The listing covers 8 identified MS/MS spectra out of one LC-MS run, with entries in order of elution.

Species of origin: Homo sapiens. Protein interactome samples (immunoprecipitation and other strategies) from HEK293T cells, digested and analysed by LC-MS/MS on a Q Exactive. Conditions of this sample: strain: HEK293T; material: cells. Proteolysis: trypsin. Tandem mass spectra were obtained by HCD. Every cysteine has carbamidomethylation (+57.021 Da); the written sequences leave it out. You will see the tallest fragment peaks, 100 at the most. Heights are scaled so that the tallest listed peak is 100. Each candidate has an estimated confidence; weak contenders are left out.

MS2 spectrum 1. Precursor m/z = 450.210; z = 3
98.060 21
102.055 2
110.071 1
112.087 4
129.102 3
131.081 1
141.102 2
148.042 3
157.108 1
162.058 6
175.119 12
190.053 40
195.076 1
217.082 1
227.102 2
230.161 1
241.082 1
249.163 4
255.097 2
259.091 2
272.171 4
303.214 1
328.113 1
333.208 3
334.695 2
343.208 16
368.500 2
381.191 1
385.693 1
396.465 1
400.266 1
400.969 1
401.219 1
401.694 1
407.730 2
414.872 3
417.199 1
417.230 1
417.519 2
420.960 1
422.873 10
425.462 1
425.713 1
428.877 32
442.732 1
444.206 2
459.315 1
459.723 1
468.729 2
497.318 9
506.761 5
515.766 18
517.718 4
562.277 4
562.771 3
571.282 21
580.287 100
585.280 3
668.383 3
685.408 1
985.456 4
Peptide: [Acetyl]-M[Oxidation]EESEPERKR
Posterior probability: 0.99
Other contenders: none
Species: Homo sapiens; Residues whose order the peaks leave open: E3-S4, P6-E7
Peak annotations:
175.119  y1
303.214  y2
459.315  y3
230.161  y3^2
685.408  y5
343.208  y5^2
407.730  y6^2
515.766  y8^2
580.287  y9^2
190.053  b1
157.108  y1-H2O
668.383  y5-NH3
334.695  y5-NH3^2
442.732  y7-NH3^2
506.761  y8-H2O^2
571.282  y9-H2O^2
255.097  b2-CH4SO
162.058  a1
428.877  p-CH4SO^3
444.206  p-H2O^3
217.082  int ES
227.102  int EP
241.082  int EE-H2O
259.091  int EE
102.055  imm. E
112.087  imm. R-NH3

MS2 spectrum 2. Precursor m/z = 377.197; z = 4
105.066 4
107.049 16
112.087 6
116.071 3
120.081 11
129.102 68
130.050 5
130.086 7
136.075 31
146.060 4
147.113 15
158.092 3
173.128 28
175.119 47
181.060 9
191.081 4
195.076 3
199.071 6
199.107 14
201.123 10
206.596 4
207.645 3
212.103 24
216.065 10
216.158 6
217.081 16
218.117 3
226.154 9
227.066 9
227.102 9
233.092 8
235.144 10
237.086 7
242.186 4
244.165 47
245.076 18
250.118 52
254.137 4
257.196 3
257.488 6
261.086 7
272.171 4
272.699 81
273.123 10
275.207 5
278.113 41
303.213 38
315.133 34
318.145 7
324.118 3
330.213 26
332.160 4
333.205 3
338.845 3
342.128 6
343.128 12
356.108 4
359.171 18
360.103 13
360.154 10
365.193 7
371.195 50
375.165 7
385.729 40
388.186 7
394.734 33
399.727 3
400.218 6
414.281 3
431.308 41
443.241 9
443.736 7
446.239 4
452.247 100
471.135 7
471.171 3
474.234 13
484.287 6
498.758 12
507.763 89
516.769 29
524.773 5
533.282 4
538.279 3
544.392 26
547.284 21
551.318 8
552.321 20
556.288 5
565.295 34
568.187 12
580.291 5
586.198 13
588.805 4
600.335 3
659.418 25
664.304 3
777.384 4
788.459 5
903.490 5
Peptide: NYVPEDEDLKKR
Posterior probability: 0.99
Other contenders: none
Species: Homo sapiens; Residues whose order the peaks leave open: N1-Y2
Peak annotations:
175.119  y1
303.213  y2
431.308  y3
216.158  y3^2
544.392  y4
272.699  y4^2
659.418  y5
330.213  y5^2
788.459  y6
394.734  y6^2
903.490  y7
452.247  y7^2
516.769  y8^2
565.295  y9^2
278.113  b2
474.234  b4
158.092  y1-NH3
414.281  y3-NH3
207.645  y3-NH3^2
385.729  y6-H2O^2
443.241  y7-H2O^2
443.736  y7-NH3^2
507.763  y8-H2O^2
556.288  y9-H2O^2
261.086  b2-NH3
359.171  b3-H2O
360.154  b3-NH3
250.118  a2
446.239  a4
199.107  int PE-CO
217.081  int ED-CO
227.066  int ED-H2O
227.102  int PE
242.186  int LK
245.076  int ED
257.196  int KK
324.118  int PED-H2O
342.128  int PED
360.103  int DED
471.171  int PEDE
586.198  int PEDED
112.087  imm. R-NH3
136.075  imm. Y

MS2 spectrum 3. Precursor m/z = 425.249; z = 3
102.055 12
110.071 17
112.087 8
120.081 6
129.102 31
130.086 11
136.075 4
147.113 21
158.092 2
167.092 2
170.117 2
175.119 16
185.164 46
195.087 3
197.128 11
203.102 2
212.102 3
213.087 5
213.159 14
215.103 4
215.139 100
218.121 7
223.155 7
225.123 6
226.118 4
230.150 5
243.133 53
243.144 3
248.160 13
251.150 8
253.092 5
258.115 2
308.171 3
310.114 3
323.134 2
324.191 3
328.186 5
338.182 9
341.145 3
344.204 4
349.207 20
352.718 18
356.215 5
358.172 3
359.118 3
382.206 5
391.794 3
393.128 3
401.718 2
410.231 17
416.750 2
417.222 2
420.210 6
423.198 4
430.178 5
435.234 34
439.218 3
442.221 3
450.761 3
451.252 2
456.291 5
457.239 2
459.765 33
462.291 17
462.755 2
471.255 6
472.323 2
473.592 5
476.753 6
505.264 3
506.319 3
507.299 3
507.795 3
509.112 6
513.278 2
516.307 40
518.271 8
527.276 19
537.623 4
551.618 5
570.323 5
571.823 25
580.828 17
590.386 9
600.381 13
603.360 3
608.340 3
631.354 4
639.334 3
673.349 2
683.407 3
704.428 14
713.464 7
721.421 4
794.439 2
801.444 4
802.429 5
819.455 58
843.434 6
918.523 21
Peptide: LELVDNKITTK
Posterior probability: 0.90
Other contenders: none
Species: Homo sapiens; Residues whose order the peaks leave open: none
Peak annotations:
147.113  y1
248.160  y2
349.207  y3
462.291  y4
590.386  y5
704.428  y6
352.718  y6^2
819.455  y7
410.231  y7^2
918.523  y8
459.765  y8^2
516.307  y9^2
580.828  y10^2
243.133  b2
356.215  b3
129.102  y1-H2O
130.086  y1-NH3
230.150  y2-H2O
344.204  y6-NH3^2
801.444  y7-H2O
802.429  y7-NH3
401.718  y7-NH3^2
450.761  y8-H2O^2
451.252  y8-NH3^2
507.299  y9-H2O^2
507.795  y9-NH3^2
571.823  y10-H2O^2
225.123  b2-H2O
794.439  b7-H2O
215.139  a2
185.164  int LV-CO
203.102  int TT
213.159  int LV
215.103  int VD
243.144  int NK
328.186  int LVD
358.172  int DNK
457.239  int VDNK
471.255  int DNKI
102.055  imm. E

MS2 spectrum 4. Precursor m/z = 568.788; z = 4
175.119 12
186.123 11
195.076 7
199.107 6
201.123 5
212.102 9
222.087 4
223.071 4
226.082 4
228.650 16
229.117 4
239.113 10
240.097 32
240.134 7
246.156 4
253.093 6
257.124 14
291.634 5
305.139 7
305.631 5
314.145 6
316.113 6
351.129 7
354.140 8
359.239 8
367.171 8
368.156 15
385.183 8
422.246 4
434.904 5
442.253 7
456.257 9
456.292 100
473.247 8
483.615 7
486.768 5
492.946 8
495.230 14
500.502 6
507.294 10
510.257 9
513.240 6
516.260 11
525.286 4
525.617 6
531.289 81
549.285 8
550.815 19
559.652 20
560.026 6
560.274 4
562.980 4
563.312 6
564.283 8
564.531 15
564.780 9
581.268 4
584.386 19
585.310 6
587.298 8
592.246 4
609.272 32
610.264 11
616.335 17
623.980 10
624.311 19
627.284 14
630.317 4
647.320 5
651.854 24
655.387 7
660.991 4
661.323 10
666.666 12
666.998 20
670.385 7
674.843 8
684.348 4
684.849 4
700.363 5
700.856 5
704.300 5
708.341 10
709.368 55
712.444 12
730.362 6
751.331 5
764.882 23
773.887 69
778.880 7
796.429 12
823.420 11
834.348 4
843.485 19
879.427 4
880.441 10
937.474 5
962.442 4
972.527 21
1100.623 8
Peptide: QQQQNVEDAMKEMQKPLAR
Posterior probability: 0.99
Other contenders: none
Species: Homo sapiens; Residues whose order the peaks leave open: none
Peak annotations:
175.119  y1
246.156  y2
359.239  y3
456.292  y4
228.650  y4^2
584.386  y5
712.444  y6
843.485  y7
422.246  y7^2
972.527  y8
486.768  y8^2
1100.623  y9
550.815  y9^2
616.335  y10^2
651.854  y11^2
434.904  y11^3
709.368  y12^2
473.247  y12^3
773.887  y13^2
516.260  y13^3
823.420  y14^2
549.285  y14^3
880.441  y15^2
587.298  y15^3
257.124  b2
385.183  b3
513.240  b4
627.284  b5
700.363  y12-H2O^2
700.856  y12-NH3^2
764.882  y13-H2O^2
239.113  b2-H2O
240.097  b2-NH3
367.171  b3-H2O
368.156  b3-NH3
495.230  b4-H2O
609.272  b5-H2O
708.341  b6-H2O
564.283  p-H2O^4
564.531  p-NH3^4
201.123  int VE-CO
229.117  int VE
316.113  int EDA
564.780  p-NH3^4 13C

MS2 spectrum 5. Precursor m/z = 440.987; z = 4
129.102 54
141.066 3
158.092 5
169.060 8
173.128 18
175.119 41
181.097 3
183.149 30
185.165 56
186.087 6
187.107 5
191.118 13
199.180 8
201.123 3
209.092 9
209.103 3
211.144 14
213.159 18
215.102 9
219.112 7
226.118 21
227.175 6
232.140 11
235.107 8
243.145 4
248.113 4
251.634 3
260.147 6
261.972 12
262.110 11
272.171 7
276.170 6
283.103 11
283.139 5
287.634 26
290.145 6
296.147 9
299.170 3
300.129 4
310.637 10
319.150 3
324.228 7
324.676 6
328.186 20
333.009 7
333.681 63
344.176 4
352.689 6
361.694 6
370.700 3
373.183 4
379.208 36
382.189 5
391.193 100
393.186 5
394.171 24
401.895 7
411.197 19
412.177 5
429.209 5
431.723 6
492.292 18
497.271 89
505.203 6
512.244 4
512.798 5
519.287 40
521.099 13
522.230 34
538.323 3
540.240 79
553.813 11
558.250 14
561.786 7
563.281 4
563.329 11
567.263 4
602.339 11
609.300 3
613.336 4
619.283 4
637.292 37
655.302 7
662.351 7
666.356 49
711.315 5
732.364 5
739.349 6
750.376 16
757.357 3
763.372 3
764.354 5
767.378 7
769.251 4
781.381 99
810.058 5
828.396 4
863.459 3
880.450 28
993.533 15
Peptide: EGNKEPILVDFKTDR
Posterior probability: 0.99
Other contenders: none
Species: Homo sapiens; Residues whose order the peaks leave open: E1-K4
Peak annotations:
175.119  y1
290.145  y2
391.193  y3
519.287  y4
260.147  y4^2
666.356  y5
333.681  y5^2
781.381  y6
880.450  y7
993.533  y8
497.271  y8^2
553.813  y9^2
602.339  y10^2
401.895  y10^3
429.209  b4
558.250  b5
655.302  b6
158.092  y1-NH3
373.183  y3-H2O
251.634  y4-NH3^2
324.676  y5-H2O^2
763.372  y6-H2O
764.354  y6-NH3
382.189  y6-H2O^2
431.723  y7-H2O^2
169.060  b2-H2O
283.103  b3-H2O
411.197  b4-H2O
412.177  b4-NH3
540.240  b5-H2O
637.292  b6-H2O
319.150  b6-H2O^2
750.376  b7-H2O
863.459  b8-H2O
183.149  int PI-CO
185.165  int LV-CO
187.107  int VD-CO
199.180  int IL-CO
211.144  int PI
213.159  int LV
215.102  int VD
227.175  int IL
243.145  int NK
276.170  int FK
324.228  int PIL
328.186  int LVD
538.323  int PILVD

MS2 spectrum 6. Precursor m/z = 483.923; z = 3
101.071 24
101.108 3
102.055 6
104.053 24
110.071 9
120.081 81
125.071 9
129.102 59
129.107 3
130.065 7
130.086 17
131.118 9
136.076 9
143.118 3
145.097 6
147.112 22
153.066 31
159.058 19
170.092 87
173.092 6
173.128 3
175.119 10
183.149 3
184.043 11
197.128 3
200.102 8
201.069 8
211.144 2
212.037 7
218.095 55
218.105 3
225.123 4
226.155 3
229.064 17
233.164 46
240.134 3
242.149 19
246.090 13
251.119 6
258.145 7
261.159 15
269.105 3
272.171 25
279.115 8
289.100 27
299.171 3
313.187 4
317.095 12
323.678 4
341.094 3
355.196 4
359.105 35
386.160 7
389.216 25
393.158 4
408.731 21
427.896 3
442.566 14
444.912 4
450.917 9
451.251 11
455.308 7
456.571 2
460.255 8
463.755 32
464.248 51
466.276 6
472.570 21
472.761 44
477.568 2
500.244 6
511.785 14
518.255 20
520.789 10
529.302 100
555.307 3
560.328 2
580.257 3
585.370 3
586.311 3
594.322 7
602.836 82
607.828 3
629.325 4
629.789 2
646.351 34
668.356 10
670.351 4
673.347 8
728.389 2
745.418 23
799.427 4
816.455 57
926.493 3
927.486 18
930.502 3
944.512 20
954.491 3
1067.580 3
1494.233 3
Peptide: NMFLQAVKENQK
Posterior probability: 0.99
Other contenders: none
Species: Homo sapiens; Residues whose order the peaks leave open: N10-Q11
Peak annotations:
147.112  y1
389.216  y3
518.255  y4
646.351  y5
323.678  y5^2
745.418  y6
816.455  y7
408.731  y7^2
944.512  y8
472.761  y8^2
529.302  y9^2
602.836  y10^2
668.356  y11^2
246.090  b2
393.158  b3
129.102  y1-H2O
130.086  y1-NH3
258.145  y2-NH3
500.244  y4-H2O
251.119  y4-NH3^2
629.325  y5-NH3
728.389  y6-NH3
799.427  y7-NH3
927.486  y8-NH3
463.755  y8-H2O^2
464.248  y8-NH3^2
520.789  y9-NH3^2
594.322  y10-NH3^2
229.064  b2-NH3
218.095  a2
200.102  int QA
233.164  int FL-CO
242.149  int LQ
261.159  int FL
279.115  int MF
299.171  int QAV
313.187  int LQA
460.255  int FLQA
101.071  imm. Q
101.108  imm. K
102.055  imm. E
104.053  imm. M
120.081  imm. F

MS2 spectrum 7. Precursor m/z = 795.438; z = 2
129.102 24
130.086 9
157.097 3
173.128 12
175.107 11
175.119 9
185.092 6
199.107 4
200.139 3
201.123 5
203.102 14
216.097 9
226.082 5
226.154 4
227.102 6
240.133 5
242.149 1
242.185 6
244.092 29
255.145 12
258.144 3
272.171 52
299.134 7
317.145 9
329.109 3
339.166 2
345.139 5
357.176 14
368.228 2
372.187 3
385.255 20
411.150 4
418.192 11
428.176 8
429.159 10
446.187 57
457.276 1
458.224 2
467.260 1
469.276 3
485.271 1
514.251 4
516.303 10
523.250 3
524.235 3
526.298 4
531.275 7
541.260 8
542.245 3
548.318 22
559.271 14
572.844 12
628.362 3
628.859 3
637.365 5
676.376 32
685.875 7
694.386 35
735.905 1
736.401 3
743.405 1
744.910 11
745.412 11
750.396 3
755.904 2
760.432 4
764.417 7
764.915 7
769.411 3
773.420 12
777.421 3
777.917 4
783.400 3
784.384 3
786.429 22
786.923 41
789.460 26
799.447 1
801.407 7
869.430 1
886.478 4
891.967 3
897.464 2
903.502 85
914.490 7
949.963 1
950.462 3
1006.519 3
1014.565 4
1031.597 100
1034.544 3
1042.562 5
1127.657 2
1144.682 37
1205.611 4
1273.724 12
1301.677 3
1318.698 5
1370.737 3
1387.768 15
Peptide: TTNEIKNLQYLPR
Posterior probability: 0.99
Other contenders: none
Species: Homo sapiens; Residues whose order the peaks leave open: none
Peak annotations:
175.119  y1
272.171  y2
385.255  y3
548.318  y4
676.376  y5
789.460  y6
903.502  y7
1031.597  y8
516.303  y8^2
1144.682  y9
572.844  y9^2
1273.724  y10
637.365  y10^2
1387.768  y11
694.386  y11^2
744.910  y12^2
203.102  b2
317.145  b3
446.187  b4
559.271  b5
801.407  b7
914.490  b8
1205.611  b10
1318.698  b11
255.145  y2-NH3
368.228  y3-NH3
886.478  y7-NH3
1014.565  y8-NH3
1127.657  y9-NH3
628.362  y10-H2O^2
1370.737  y11-NH3
685.875  y11-NH3^2
735.905  y12-H2O^2
736.401  y12-NH3^2
185.092  b2-H2O
299.134  b3-H2O
428.176  b4-H2O
429.159  b4-NH3
541.260  b5-H2O
542.245  b5-NH3
783.400  b7-H2O
784.384  b7-NH3
897.464  b8-NH3
1301.677  b11-NH3
175.107  a2
418.192  a4
531.275  a5
786.429  p-H2O^2
786.923  p-NH3^2
216.097  int TN
226.082  int NE-H2O
242.149  int LQ
242.185  int IK
244.092  int NE
339.166  int NEI-H2O
345.139  int TNE
357.176  int NEI
458.224  int TNEI
485.271  int NEIK
628.859  y10-H2O^2 13C
745.412  y12^2 13C

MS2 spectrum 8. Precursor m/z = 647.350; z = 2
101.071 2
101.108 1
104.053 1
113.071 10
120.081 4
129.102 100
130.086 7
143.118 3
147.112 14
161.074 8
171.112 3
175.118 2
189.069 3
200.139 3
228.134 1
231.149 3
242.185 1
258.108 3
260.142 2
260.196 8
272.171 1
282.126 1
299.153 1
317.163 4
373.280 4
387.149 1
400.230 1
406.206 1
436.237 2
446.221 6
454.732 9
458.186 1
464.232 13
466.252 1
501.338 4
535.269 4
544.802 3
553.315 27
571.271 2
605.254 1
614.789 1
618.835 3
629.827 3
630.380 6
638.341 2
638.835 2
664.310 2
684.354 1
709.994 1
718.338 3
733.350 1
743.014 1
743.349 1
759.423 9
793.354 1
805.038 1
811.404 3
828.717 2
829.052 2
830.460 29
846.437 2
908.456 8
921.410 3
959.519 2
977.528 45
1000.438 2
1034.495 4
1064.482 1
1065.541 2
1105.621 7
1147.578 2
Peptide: GMKFAEEQLLK
Posterior probability: 0.99
Other contenders: none
Species: Homo sapiens; Residues whose order the peaks leave open: none
Peak annotations:
147.112  y1
260.196  y2
373.280  y3
501.338  y4
630.380  y5
759.423  y6
830.460  y7
977.528  y8
1105.621  y9
553.315  y9^2
618.835  y10^2
189.069  b2
317.163  b3
464.232  b4
535.269  b5
664.310  b6
793.354  b7
921.410  b8
1034.495  b9
1147.578  b10
129.102  y1-H2O
130.086  y1-NH3
242.185  y2-H2O
959.519  y8-H2O
544.802  y9-NH3^2
299.153  b3-H2O
446.221  b4-H2O
161.074  a2
436.237  a4
638.341  p-H2O^2
638.835  p-NH3^2
258.108  int EQ
260.142  int MK
387.149  int EEQ
458.186  int AEEQ
101.071  imm. Q
101.108  imm. K
104.053  imm. M
120.081  imm. F